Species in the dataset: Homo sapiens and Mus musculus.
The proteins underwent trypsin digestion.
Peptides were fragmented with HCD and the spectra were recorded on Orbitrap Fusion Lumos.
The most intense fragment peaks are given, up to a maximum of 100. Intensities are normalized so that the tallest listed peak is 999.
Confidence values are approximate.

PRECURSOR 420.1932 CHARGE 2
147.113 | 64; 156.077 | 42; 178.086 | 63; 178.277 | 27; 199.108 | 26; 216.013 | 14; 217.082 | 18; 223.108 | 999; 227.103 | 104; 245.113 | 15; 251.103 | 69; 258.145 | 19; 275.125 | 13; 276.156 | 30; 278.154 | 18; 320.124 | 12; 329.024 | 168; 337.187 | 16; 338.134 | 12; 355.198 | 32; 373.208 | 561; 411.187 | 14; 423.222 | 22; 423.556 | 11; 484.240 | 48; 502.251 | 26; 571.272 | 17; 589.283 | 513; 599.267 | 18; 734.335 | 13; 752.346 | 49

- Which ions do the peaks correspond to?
  147.11 y1
276.16 y2
373.21 y3
502.25 y4
589.28 y5
752.35 y6
251.10 b2
338.13 b3
258.15 y2-H2O
355.20 y3-H2O
484.24 y4-H2O
571.27 y5-H2O
734.34 y6-H2O
320.12 b3-H2O
223.11 a2
411.19 prec-H2O++
199.11 internal EP-CO
217.08 internal SE
227.10 internal EP

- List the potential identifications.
  SYSEPEK - 99%

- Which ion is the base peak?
  m/z: 223.108 | Ion: a2 | Description: the first 2 residues (SY), charge 1+, minus CO